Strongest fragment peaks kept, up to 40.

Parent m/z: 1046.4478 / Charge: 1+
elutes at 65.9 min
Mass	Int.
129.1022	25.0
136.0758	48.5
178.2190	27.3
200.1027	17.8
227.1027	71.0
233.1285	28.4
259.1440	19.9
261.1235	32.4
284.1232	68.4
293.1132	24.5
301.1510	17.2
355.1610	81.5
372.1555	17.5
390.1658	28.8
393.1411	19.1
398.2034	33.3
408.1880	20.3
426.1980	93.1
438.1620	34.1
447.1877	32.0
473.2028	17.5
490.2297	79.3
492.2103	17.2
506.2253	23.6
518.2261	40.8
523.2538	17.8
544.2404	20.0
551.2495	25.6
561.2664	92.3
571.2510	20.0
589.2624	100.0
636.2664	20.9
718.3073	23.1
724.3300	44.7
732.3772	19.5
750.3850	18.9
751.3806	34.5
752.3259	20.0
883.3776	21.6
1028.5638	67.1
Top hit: YPEGAAYEF
Confidence: 0.99
Mods: none; Theoretical neutral mass: 1045.4393 Da; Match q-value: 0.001; Protein match: Estrogen receptor (ESR1, P03372); Organism: Homo sapiens
Annotation:
mz,ion
136.0758,immonium Y
200.1027,int(GAA)
233.1285,a2
261.1235,b2
284.1232,int(PEG)
355.1610,int(PEGA)
390.1658,b3
426.1980,int(PEGAA)
447.1877,b4
490.2297,a5
518.2261,b5
561.2664,a6
571.2510,b6-H2O
589.2624,b6
724.3300,a7
752.3259,b7
883.3776,y8

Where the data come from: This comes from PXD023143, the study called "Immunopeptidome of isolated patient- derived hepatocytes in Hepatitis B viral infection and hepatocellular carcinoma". Sampled organism(s): Homo sapiens. Conditions of this sample: extract: HLA-I bound peptides (immunoprecipitation). The peptides went into the measurement without being digested by a protease. Spectra were acquired by HCD fragmentation; the instrument was Orbitrap Fusion Lumos.